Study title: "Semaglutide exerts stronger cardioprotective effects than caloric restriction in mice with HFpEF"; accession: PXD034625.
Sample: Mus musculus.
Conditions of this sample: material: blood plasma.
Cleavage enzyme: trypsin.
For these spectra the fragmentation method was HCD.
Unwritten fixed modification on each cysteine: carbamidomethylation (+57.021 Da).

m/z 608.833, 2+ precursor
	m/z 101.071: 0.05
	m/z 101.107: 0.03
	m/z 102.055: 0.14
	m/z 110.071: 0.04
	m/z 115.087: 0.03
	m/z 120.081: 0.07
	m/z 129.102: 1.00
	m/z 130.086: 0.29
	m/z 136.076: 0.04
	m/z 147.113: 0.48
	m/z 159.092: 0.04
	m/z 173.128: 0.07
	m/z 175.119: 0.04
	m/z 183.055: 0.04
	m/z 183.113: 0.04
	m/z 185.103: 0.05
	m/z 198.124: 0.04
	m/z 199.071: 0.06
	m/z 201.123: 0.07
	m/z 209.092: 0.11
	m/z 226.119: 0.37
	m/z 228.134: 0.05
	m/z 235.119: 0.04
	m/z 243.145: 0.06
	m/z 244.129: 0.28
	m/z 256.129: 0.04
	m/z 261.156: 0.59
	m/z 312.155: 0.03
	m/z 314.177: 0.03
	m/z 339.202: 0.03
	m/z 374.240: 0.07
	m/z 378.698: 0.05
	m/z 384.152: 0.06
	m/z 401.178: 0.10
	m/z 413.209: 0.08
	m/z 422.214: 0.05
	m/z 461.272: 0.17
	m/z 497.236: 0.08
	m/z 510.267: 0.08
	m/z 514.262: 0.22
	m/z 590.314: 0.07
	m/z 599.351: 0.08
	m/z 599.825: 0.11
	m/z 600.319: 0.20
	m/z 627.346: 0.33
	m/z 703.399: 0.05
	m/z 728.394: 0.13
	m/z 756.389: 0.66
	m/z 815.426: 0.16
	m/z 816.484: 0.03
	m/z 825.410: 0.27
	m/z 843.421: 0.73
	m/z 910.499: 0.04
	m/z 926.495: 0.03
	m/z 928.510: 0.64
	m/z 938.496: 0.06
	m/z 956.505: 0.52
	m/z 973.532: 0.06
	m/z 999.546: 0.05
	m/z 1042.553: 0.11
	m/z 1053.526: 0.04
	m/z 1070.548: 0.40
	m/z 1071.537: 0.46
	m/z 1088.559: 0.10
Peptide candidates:
* RS[Formyl]ELLESLNK (45%)
* [Formyl]-RSELLESLNK (30%)
The doubt is over which residue is modified.
Observed mass: 1215.651 Da
Interpreted peaks for the leading candidate:
	m/z 101.071: 0.05 none
	m/z 101.107: 0.03 immonium K
	m/z 102.055: 0.14 immonium E
	m/z 110.071: 0.04 none
	m/z 115.087: 0.03 none
	m/z 120.081: 0.07 none
	m/z 129.102: 1.00 y1-H2O
	m/z 130.086: 0.29 y1-NH3
	m/z 136.076: 0.04 none
	m/z 147.113: 0.48 y1
	m/z 159.092: 0.04 none
	m/z 173.128: 0.07 int SL-CO
	m/z 175.119: 0.04 none
	m/z 183.055: 0.04 none
	m/z 183.113: 0.04 int SL-H2O
	m/z 185.103: 0.05 none
	m/z 198.124: 0.04 none
	m/z 199.071: 0.06 none
	m/z 201.123: 0.07 int SL
	m/z 209.092: 0.11 none
	m/z 226.119: 0.37 none
	m/z 228.134: 0.05 int LN
	m/z 235.119: 0.04 none
	m/z 243.145: 0.06 y2-H2O
	m/z 244.129: 0.28 y2-NH3
	m/z 256.129: 0.04 none
	m/z 261.156: 0.59 y2
	m/z 312.155: 0.03 none
	m/z 314.177: 0.03 b5^2
	m/z 339.202: 0.03 none
	m/z 374.240: 0.07 y3
	m/z 378.698: 0.05 b6^2
	m/z 384.152: 0.06 b3-NH3
	m/z 401.178: 0.10 b3
	m/z 413.209: 0.08 b7-H2O^2
	m/z 422.214: 0.05 b7^2
	m/z 461.272: 0.17 y4
	m/z 497.236: 0.08 b4-NH3
	m/z 510.267: 0.08 none
	m/z 514.262: 0.22 b4
	m/z 590.314: 0.07 y5
	m/z 599.351: 0.08 a5
	m/z 599.825: 0.11 precursor-H2O^2
	m/z 600.319: 0.20 precursor-NH3^2
	m/z 627.346: 0.33 b5
	m/z 703.399: 0.05 y6
	m/z 728.394: 0.13 a6
	m/z 756.389: 0.66 b6
	m/z 815.426: 0.16 a7
	m/z 816.484: 0.03 y7
	m/z 825.410: 0.27 b7-H2O
	m/z 843.421: 0.73 b7
	m/z 910.499: 0.04 none
	m/z 926.495: 0.03 none
	m/z 928.510: 0.64 a8
	m/z 938.496: 0.06 b8-H2O
	m/z 956.505: 0.52 b8
	m/z 973.532: 0.06 none
	m/z 999.546: 0.05 none
	m/z 1042.553: 0.11 a9
	m/z 1053.526: 0.04 b9-NH3
	m/z 1070.548: 0.40 b9
	m/z 1071.537: 0.46 none
	m/z 1088.559: 0.10 none